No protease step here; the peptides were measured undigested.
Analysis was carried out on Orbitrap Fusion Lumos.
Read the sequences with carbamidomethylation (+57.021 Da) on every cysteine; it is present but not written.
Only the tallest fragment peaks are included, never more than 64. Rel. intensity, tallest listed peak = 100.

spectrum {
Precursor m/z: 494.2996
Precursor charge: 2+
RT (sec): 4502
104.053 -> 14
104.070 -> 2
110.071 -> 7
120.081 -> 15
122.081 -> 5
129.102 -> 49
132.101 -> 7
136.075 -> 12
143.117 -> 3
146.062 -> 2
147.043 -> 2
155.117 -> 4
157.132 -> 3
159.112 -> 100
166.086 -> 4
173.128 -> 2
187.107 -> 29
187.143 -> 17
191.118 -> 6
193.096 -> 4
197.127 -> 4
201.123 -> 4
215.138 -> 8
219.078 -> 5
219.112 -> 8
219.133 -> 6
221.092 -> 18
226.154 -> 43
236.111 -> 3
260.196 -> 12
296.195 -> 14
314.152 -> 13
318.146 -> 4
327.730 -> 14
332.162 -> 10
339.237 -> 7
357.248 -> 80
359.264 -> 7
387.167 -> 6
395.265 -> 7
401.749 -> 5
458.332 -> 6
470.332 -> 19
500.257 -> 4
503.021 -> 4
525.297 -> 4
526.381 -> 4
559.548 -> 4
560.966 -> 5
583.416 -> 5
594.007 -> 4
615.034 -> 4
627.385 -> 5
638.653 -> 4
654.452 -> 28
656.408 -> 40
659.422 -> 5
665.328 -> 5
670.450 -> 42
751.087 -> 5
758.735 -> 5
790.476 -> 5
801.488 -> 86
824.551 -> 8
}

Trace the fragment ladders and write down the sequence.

At charge 2+, a precursor m/z of 494.2996 gives a neutral mass of 986.585 Da.

y series, read from the C-terminus, beginning at water plus a proton (19.018):
y1 132.101: +113.083 = L/I
y2 260.196: +128.095 = K
y3 357.248: +97.052 = P
y4 470.332: +113.084 = L/I
y5 583.416: +113.084 = L/I
y6 670.450: +87.034 = S
y7 801.488: +131.038 = M
Taking the last y ion from MH+ leaves 186.10 = possibly S + V

From the N-terminus, the b series, with one proton (1.007) as its origin:
b2 187.107: +186.100 = possibly S + V
b3 318.146: +131.039 = M

That gives (186.100 Da)MSLLPKL; these steps do not settle the rest. Each L may be isoleucine.

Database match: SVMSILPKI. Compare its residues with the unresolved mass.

Gap 186.100 -> SV (186.100)
Its calculated mass is 986.583 Da, and the precursor gives 986.585.

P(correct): 99%
Peaks accounted for:
M immonium 104.053
y(1) 132.101
a(2) 159.112
int(SI-CO) 173.128
b(2) 187.107
int(SI) 201.123
int(MS) 219.078
int(PK) 226.154
y(2) 260.196
int(MSI-H2O) 314.152
b(3) 318.146
int(MSI) 332.162
y(3)-H2O 339.237
y(3) 357.248
b(4)-H2O 387.167
y(4) 470.332
b(5)-H2O 500.257
y(5) 583.416
y(6) 670.450
y(7) 801.488